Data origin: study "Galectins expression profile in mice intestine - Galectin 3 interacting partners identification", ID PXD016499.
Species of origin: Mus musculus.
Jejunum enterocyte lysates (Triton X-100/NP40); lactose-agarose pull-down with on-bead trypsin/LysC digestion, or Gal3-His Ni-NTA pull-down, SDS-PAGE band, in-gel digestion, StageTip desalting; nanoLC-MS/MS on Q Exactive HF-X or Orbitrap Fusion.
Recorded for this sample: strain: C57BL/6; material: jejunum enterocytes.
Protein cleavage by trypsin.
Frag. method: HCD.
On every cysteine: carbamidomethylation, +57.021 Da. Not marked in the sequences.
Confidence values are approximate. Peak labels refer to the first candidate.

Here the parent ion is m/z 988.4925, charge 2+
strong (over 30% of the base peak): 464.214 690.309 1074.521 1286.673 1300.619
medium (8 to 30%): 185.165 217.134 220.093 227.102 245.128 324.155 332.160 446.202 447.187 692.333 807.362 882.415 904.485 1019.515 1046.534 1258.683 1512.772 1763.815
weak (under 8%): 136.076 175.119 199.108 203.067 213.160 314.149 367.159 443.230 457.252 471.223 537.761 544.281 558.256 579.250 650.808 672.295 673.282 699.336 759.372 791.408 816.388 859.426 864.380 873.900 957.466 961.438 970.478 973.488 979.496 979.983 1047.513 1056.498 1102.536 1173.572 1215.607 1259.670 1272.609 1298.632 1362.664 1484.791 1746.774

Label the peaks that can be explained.
220.093 -> y2 +SN, 367.159 -> y3 +F, 464.214 -> y4 +P, 690.309 -> y6 +PE, 957.466 -> y9 +GPL, 1763.815 -> y16, 882.415 -> y16²⁺, 213.160 -> b2 +VI, 791.408 -> b7, 904.485 -> b8 +L, 1019.515 -> b9 +D, 1286.673 -> b12 +GPL, 1512.772 -> b14 +PE, 203.067 -> y2-NH3, 446.202 -> y4-H2O, 447.187 -> y4-NH3, 672.295 -> y6-H2O, 673.282 -> y6-NH3, 873.900 -> y16-NH3²⁺, 185.165 -> a2, 1258.683 -> a12, 979.496 -> p-H2O²⁺, 979.983 -> p-NH3²⁺, 199.108 -> PE-CO internal, 217.134 -> PF-CO internal, 227.102 -> PE internal, 245.128 -> PF internal, 314.149 -> PFS-H2O internal, 324.155 -> PEP internal, 332.160 -> PFS internal, 471.223 -> PEPF internal, 558.256 -> PEPFS internal, 579.250 -> PSQEH internal, 692.333 -> PSQEHL internal

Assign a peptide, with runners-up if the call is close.
VIPSQEHLDGPLPEPFSN (99%)

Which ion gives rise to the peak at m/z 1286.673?
m/z 1286.673: b12, the first 12 residues (VIPSQEHLDGPL), charge 1+.

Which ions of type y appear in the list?
y2, y3, y4, y6, y9 and y16.

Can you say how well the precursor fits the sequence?
m/z (calc) = 988.4916; error = +0.9 ppm.